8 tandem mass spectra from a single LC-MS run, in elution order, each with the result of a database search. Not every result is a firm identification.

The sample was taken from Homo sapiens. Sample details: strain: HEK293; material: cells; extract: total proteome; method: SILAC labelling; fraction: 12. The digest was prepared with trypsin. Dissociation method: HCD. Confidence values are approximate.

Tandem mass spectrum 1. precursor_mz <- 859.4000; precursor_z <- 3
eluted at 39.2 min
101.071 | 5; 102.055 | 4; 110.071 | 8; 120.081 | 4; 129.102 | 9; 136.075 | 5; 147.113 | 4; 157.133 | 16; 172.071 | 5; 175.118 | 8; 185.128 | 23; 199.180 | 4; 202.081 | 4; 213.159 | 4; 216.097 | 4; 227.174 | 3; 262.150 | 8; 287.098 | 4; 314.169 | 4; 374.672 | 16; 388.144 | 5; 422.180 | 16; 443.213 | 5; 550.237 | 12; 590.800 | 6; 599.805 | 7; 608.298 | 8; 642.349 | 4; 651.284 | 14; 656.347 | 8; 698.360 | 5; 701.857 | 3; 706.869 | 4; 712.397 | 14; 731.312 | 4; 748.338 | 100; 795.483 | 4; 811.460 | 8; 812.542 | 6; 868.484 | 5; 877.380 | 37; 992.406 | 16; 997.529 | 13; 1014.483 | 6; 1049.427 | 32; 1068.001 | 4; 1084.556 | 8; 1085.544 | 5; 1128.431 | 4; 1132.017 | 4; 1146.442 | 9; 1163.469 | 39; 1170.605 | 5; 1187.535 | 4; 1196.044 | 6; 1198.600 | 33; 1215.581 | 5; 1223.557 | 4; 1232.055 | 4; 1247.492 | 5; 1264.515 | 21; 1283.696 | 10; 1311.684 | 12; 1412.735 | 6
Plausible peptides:
1. LAEELRVGESNLTNGDEPTQC[+57.0215]SR at M+1 (probable)
What each peak is: y1+ at 175.118 | y2+ at 262.150 | y3+ at 422.180 | y4+ at 550.237 | y5+ at 651.284 | y6+ at 748.338 | y6++ at 374.672 | y7+ at 877.380 | y8+ at 992.406 | y9+ at 1049.427 | y10+ at 1163.469 | y11+ at 1264.515 | y21++ at 1196.044 | b2+ at 185.128 | b3+ at 314.169 | b4+ at 443.213 | b6+ at 712.397 | b7+ at 811.460 | b8+ at 868.484 | b9+ at 997.529 | b10+ at 1084.556 | b11+ at 1198.600 | b11++ at 599.805 | b12+ at 1311.684 | b12++ at 656.347 | b13+ at 1412.735 | b13++ at 706.869 | y6-NH3+ at 731.312 | y10-NH3+ at 1146.442 | y11-NH3+ at 1247.492 | y21-NH3++ at 1187.535 | b11-H2O++ at 590.800 | b13-NH3++ at 698.360 | a2+ at 157.133 | a11+ at 1170.605 | a12+ at 1283.696 | int NG at 172.071 | int SN at 202.081 | int TN at 216.097 | int NGD at 287.098 | int GESN at 388.144 | imm(Q) at 101.071 | imm(E) at 102.055

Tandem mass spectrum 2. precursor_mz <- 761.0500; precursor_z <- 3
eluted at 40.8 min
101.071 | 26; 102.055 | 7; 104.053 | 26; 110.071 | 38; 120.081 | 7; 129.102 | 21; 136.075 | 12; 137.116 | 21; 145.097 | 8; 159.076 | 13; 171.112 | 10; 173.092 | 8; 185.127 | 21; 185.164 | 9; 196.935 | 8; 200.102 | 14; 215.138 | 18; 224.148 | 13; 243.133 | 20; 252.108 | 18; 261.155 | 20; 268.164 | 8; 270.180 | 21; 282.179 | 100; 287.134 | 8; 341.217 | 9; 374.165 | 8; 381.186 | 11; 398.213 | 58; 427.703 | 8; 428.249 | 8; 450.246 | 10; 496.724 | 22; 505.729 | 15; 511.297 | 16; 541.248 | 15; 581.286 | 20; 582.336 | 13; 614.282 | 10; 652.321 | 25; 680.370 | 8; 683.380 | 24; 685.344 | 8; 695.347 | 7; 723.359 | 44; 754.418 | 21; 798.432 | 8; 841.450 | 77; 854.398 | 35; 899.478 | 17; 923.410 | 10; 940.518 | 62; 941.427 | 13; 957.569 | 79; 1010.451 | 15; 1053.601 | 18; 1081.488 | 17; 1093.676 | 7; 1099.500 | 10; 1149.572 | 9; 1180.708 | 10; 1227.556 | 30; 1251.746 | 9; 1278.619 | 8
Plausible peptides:
1. ALQHMAAMSSAQIVSATAIHNK at M+1 (favoured)
2. ALQHMAAMSSAQ[+0.9840]IVSATAIHNK (outside chance)
Either deamidation, or the instrument picked a heavier isotope.
What each peak is (best match): y2+ at 261.155 | y3+ at 398.213 | y4+ at 511.297 | y5+ at 582.336 | y6+ at 683.380 | y7+ at 754.418 | y8+ at 841.450 | y9+ at 940.518 | y10+ at 1053.601 | b2+ at 185.127 | b4+ at 450.246 | b5+ at 581.286 | b6+ at 652.321 | b7+ at 723.359 | b8+ at 854.398 | b8++ at 427.703 | b9+ at 941.427 | b11+ at 1099.500 | b12+ at 1227.556 | b12++ at 614.282 | y1-H2O+ at 129.102 | y3-NH3+ at 381.186 | b10-H2O+ at 1010.451 | b10-H2O++ at 505.729 | b11-H2O+ at 1081.488 | b11-H2O++ at 541.248 | int AT-CO at 145.097 | int SA at 159.076 | int AT at 173.092 | int AQ at 200.102 | int HN at 252.108 | int SAQ at 287.134 | int QIV at 341.217 | int SSAQ at 374.165 | int QIVS at 428.249 | imm(Q) at 101.071 | imm(M) at 104.053 | imm(H) at 110.071

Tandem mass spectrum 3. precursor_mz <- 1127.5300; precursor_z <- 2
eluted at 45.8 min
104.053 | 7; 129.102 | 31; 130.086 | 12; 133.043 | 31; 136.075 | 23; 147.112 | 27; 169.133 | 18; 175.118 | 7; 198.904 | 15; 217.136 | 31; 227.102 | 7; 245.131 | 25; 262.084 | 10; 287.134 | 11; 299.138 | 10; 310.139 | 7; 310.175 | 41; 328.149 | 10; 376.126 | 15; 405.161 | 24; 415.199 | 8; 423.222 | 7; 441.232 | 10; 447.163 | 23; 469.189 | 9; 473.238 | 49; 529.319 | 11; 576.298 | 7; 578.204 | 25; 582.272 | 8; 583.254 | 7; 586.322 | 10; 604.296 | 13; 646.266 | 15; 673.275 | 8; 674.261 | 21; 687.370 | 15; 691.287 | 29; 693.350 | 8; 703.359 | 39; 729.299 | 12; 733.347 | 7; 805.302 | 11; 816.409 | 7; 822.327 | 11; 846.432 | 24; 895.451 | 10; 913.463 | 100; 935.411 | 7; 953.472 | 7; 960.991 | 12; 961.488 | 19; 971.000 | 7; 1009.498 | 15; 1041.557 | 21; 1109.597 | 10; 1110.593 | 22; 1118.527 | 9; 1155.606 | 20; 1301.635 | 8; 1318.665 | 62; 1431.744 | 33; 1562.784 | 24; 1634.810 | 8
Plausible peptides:
1. LMC[+57.0215]TNAMIYNKPETIYYK at M+1 (probable)
What each peak is: y1+ at 147.112 | y2+ at 310.175 | y3+ at 473.238 | y4+ at 586.322 | y5+ at 687.370 | y6+ at 816.409 | y7+ at 913.463 | y8+ at 1041.557 | y9+ at 1155.606 | y10+ at 1318.665 | y11+ at 1431.744 | y12+ at 1562.784 | b2+ at 245.131 | b3+ at 405.161 | b6+ at 691.287 | b7+ at 822.327 | b8+ at 935.411 | y1-H2O+ at 129.102 | y1-NH3+ at 130.086 | y7-H2O+ at 895.451 | y10-NH3+ at 1301.635 | b6-H2O+ at 673.275 | b6-NH3+ at 674.261 | b7-NH3+ at 805.302 | a2+ at 217.136 | precursor-NH3++ at 1118.527 | int PE at 227.102 | int C[+57.0215]T at 262.084 | int TNA at 287.134 | int PET-H2O at 310.139 | int PET at 328.149 | int C[+57.0215]TN at 376.126 | int PETI at 441.232 | int C[+57.0215]TNA at 447.163 | int PETIY at 604.296 | imm(M) at 104.053 | imm(C(cam)) at 133.043 | imm(Y) at 136.075

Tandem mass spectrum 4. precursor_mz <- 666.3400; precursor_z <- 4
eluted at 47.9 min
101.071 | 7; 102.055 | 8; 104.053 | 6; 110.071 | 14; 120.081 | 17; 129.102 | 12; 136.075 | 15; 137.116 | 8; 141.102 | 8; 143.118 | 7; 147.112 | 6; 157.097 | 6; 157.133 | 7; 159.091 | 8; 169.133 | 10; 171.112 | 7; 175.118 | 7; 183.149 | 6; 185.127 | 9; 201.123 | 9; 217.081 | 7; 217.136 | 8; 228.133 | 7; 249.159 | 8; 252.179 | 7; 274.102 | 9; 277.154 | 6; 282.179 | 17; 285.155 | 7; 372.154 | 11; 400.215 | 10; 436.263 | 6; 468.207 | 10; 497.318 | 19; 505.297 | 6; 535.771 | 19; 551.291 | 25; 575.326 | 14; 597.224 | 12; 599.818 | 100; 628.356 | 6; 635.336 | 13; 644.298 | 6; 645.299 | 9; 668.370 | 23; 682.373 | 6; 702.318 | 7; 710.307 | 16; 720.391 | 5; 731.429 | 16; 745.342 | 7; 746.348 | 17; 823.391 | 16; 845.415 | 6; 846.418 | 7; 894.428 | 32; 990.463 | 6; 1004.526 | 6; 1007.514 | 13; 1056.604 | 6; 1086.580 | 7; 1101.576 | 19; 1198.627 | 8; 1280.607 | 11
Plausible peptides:
1. DESHQILALSEGLAPPSGEPHPPRK (secure)
What each peak is: y1+ at 147.112 | y4+ at 497.318 | y6+ at 731.429 | y9+ at 1004.526 | y10+ at 1101.576 | y10++ at 551.291 | y11+ at 1198.627 | y11++ at 599.818 | y11+++ at 400.215 | y12++ at 635.336 | y14++ at 720.391 | b5+ at 597.224 | b6+ at 710.307 | b7+ at 823.391 | b8+ at 894.428 | b9+ at 1007.514 | b12+ at 1280.607 | y1-H2O+ at 129.102 | a2+ at 217.081 | int GL-CO at 143.118 | int LA-CO at 157.133 | int GL at 171.112 | int LA at 185.127 | int LS at 201.123 | int SEG at 274.102 | int LAP at 282.179 | int PPSGE at 468.207 | imm(Q) at 101.071 | imm(E) at 102.055 | imm(H) at 110.071

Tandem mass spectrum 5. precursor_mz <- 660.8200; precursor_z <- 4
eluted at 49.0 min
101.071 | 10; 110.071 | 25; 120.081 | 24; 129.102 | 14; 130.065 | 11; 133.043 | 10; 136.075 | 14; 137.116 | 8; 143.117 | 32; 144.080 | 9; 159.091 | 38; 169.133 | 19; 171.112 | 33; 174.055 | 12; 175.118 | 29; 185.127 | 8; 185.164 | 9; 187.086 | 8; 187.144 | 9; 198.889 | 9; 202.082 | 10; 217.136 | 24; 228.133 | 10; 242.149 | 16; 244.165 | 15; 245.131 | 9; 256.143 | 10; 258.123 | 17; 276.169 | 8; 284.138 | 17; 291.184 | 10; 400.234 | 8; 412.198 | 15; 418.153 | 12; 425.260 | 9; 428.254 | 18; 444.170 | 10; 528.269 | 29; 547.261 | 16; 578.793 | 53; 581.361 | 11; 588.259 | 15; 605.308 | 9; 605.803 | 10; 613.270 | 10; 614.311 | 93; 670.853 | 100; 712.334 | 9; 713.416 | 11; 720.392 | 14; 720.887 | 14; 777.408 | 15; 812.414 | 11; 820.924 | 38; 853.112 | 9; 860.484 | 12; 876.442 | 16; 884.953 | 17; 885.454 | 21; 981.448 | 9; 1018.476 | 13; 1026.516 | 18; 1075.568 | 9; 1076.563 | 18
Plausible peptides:
1. AVAWC[+57.0215]PWQSNVLATGGGTSDRHIR at M+1 (favoured)
2. AVAWC[+57.0215]PWQ[+0.9840]SNVLATGGGTSDRHIR (outside chance)
Either deamidation, or the instrument picked a heavier isotope.
What each peak is (best match): y1+ at 175.118 | y3+ at 425.260 | y4+ at 581.361 | y4++ at 291.184 | y10++ at 528.269 | y11++ at 578.793 | y12++ at 614.311 | y13++ at 670.853 | y14++ at 720.392 | y15++ at 777.408 | y16++ at 820.924 | y17++ at 884.953 | y19++ at 1026.516 | b2+ at 171.112 | b3+ at 242.149 | b5+ at 588.259 | y12-H2O++ at 605.308 | y12-NH3++ at 605.803 | y16-NH3++ at 812.414 | y17-NH3++ at 876.442 | a2+ at 143.117 | int LA at 185.127 | int SN at 202.082 | int PW-CO at 256.143 | int AW at 258.123 | int PW at 284.138 | int PWQ at 412.198 | int AWC[+57.0215] at 418.153 | int WC[+57.0215]P at 444.170 | int PWQSN at 613.270 | int PWQSNV at 712.334 | imm(Q) at 101.071 | imm(H) at 110.071 | imm(C(cam)) at 133.043 | imm(W) at 159.091 | y14++ isotope at 720.887 | y17++ isotope at 885.454

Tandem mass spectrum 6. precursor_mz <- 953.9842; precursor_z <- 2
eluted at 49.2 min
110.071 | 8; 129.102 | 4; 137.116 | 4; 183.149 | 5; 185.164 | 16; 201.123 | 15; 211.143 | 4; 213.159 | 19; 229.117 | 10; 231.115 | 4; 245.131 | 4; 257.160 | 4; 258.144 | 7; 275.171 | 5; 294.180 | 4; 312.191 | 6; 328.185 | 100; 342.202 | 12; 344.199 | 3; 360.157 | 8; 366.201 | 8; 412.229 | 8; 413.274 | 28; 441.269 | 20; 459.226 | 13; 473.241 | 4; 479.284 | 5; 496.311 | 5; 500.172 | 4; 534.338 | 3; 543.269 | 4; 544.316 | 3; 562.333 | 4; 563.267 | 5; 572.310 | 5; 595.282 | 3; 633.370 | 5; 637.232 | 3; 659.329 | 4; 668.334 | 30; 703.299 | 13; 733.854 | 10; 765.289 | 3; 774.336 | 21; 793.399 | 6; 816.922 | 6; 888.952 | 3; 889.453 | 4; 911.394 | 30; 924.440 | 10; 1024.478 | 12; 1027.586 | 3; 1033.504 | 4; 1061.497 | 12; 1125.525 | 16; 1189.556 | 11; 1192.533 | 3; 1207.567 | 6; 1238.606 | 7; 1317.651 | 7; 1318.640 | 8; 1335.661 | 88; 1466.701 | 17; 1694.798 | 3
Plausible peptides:
1. VLDIMPLTLHAC[+57.0215]MHQK (secure)
What each peak is: y2+ at 275.171 | y3+ at 412.229 | y4+ at 543.269 | y5+ at 703.299 | y6+ at 774.336 | y7+ at 911.394 | y8+ at 1024.478 | y9+ at 1125.525 | y9++ at 563.267 | y10+ at 1238.606 | y11+ at 1335.661 | y11++ at 668.334 | y12+ at 1466.701 | y12++ at 733.854 | y14+ at 1694.798 | b2+ at 213.159 | b3+ at 328.185 | b4+ at 441.269 | b5+ at 572.310 | y1-H2O+ at 129.102 | y2-H2O+ at 257.160 | y2-NH3+ at 258.144 | y11-H2O+ at 1317.651 | y11-NH3+ at 1318.640 | y11-H2O++ at 659.329 | a2+ at 185.164 | a4+ at 413.274 | a5+ at 544.316 | int PL-CO at 183.149 | int LD-CO at 201.123 | int PL at 211.143 | int LD at 229.117 | int IM at 245.131 | int PLT-H2O at 294.180 | int PLT at 312.191 | int LDI at 342.202 | int DIM at 360.157 | int LDIM at 473.241 | int HAC[+57.0215]M at 500.172 | int PLTLH at 562.333 | int PLTLHA at 633.370 | imm(H) at 110.071

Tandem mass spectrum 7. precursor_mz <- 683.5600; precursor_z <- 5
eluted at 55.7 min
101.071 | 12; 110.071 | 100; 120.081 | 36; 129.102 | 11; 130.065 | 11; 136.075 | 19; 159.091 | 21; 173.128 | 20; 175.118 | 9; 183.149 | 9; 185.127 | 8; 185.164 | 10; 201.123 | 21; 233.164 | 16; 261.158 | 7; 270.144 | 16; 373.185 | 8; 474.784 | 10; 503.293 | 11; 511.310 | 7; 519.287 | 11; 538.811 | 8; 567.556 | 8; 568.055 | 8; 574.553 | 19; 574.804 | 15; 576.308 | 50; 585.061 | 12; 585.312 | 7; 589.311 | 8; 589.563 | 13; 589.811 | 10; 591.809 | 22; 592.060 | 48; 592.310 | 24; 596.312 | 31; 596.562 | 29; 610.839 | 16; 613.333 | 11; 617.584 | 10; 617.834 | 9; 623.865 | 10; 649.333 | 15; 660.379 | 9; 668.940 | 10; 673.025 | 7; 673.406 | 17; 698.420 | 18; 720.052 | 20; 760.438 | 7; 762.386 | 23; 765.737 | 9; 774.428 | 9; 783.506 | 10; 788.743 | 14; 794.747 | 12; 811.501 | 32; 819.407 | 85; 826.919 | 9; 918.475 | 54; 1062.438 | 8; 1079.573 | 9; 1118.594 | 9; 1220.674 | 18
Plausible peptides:
1. LRESIVLHGATLQEHTC[+57.0215]VLHSIVGWGSTVGR at M+1 (probable)
What each peak is: y1+ at 175.118 | y5+ at 519.287 | y6+ at 576.308 | y7+ at 762.386 | y8+ at 819.407 | y9+ at 918.475 | y11+ at 1118.594 | b6+ at 698.420 | b7+ at 811.501 | b8++ at 474.784 | b9++ at 503.293 | b10++ at 538.811 | b14++ at 774.428 | b17+++ at 649.333 | b19++ at 1079.573 | b19+++ at 720.052 | b20+++ at 765.737 | b21+++ at 794.747 | y7-NH3++ at 373.185 | a7+ at 783.506 | int SI-CO at 173.128 | int SI at 201.123 | imm(Q) at 101.071 | imm(H) at 110.071 | imm(W) at 159.091

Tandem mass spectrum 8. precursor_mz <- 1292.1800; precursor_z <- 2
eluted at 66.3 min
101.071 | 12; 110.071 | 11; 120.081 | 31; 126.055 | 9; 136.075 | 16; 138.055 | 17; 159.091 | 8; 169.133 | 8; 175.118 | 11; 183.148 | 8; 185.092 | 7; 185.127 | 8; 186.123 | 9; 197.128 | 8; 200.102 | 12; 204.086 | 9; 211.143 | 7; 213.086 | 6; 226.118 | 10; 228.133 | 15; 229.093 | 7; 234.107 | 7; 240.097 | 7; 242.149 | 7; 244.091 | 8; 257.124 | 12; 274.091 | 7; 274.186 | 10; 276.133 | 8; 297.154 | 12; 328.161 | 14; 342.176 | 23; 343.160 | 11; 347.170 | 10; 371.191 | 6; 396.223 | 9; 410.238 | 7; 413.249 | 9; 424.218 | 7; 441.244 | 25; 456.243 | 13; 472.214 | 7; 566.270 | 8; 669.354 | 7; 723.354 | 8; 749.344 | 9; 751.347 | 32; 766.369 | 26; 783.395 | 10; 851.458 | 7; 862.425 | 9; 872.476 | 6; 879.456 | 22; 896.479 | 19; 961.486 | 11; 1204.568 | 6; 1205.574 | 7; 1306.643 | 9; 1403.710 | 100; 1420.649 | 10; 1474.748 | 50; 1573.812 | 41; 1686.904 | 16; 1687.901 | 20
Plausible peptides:
1. INNVIDNLIVAPGTFEVQIEEVR at M+1 (probable)
What each peak is: y1+ at 175.118 | y2+ at 274.186 | y7+ at 872.476 | y12+ at 1403.710 | y13+ at 1474.748 | y14+ at 1573.812 | y15+ at 1686.904 | b2+ at 228.133 | b3+ at 342.176 | b4+ at 441.244 | b6+ at 669.354 | b7+ at 783.395 | b8+ at 896.479 | b4-NH3+ at 424.218 | b7-NH3+ at 766.369 | b8-NH3+ at 879.456 | a4+ at 413.249 | int APG at 226.118 | int NN at 229.093 | int QI at 242.149 | int NNV at 328.161 | int IDN at 343.160 | int QIE at 371.191 | int IDNL at 456.243 | imm(Q) at 101.071 | imm(F) at 120.081 | y15+ isotope at 1687.901